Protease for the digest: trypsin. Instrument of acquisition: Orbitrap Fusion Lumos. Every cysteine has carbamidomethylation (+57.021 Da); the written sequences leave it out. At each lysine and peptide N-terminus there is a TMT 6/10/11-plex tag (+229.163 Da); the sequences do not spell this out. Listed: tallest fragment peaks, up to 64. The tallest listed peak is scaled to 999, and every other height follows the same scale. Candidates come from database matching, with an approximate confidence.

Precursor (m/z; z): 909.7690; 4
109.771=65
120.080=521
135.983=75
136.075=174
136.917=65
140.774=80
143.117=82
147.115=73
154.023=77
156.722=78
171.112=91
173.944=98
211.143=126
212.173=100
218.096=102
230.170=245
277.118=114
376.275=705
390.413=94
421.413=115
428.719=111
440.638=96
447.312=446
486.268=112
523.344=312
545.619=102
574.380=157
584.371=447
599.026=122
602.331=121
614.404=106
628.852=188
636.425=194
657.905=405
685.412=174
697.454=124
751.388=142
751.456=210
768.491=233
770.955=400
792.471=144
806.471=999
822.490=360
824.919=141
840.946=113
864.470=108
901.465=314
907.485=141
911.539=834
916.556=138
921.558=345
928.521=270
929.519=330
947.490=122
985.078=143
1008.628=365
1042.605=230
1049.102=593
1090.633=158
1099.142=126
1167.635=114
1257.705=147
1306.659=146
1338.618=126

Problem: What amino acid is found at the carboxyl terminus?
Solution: K, lysine.

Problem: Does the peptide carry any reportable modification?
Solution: Yes. Modification list: deamidation on N6.

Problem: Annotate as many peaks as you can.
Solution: b11++ at 806.471, b13++ at 911.539, y1 at 376.275, b15++ at 1049.102, imm F at 120.080, b8++ at 657.905, b10++ at 770.955, y5 at 822.490, y6 at 921.558, y2 at 523.344, intact tag at 230.170, y4 at 751.456, y3 at 636.425, imm Y at 136.075, b14++ at 985.078, PI internal at 211.143, PIFQ internal at 486.268, b4 at 614.404, VA internal at 171.112, VA-CO internal at 143.117

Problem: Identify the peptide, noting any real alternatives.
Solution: TIVAIN(deam)KDPEAPIFQVADYGIVADLFK, 0.95

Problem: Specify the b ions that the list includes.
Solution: b4, b8, b10, b11, b13, b14 and b15.